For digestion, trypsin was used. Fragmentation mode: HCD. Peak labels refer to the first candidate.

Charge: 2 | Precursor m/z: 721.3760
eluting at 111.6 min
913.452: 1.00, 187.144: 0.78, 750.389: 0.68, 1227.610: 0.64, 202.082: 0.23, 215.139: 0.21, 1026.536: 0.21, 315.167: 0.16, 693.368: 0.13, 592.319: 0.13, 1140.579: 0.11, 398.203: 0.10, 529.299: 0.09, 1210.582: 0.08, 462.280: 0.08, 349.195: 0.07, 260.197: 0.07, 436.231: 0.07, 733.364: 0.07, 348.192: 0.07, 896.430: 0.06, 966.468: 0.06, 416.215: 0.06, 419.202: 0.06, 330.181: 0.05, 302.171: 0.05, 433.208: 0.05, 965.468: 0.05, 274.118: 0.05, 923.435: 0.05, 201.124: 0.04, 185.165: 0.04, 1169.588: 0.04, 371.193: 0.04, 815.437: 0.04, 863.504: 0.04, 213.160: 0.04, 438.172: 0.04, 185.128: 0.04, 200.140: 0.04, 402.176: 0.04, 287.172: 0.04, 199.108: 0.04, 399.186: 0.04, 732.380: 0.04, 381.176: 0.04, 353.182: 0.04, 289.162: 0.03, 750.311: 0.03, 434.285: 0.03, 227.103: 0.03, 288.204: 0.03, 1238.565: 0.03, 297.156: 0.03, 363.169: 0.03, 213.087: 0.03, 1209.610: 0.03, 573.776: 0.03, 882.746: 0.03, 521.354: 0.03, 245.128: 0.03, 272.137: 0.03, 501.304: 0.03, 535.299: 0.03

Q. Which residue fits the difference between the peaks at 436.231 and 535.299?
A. Difference 99.068, in line with valine (V) (residue mass 99.068).

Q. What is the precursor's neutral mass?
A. Result 1440.737 Da; calc: (m/z − 1.00728) × 2.

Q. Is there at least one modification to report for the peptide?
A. No reportable modification.

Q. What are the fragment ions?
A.
- y2, 289.162
- y3, 436.231
- y4, 535.299
- y5, 592.319
- y6, 693.368
- y7, 750.389
- y8, 913.452
- y9, 1026.536
- y10, 1140.579
- y11, 1227.610
- b2, 215.139
- b3, 302.171
- b4, 416.215
- b5, 529.299
- y2-17, 272.137
- y3-17, 419.202
- y7-18, 732.380
- y7-17, 733.364
- y8-17, 896.430
- y11-18, 1209.610
- y11-17, 1210.582
- b4-18, 398.203
- b4-17, 399.186
- a2, 187.144
- a5, 501.304
- internal IS, 201.124
- internal SN, 202.082
- internal ISN-18, 297.156
- internal ISN, 315.167

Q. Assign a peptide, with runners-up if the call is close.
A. TISNLYGTGVFNR (0.99)

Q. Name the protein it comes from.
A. PNPLA domain-containing protein (CT1556, Q8KC70), residues 486 to 498.

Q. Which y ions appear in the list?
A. y2, y3, y4, y5, y6, y7, y8, y9, y10 and y11.

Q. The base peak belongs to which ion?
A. m/z 913.452 is identified as y8, representing the last 8 residues (YGTGVFNR), charge 1+.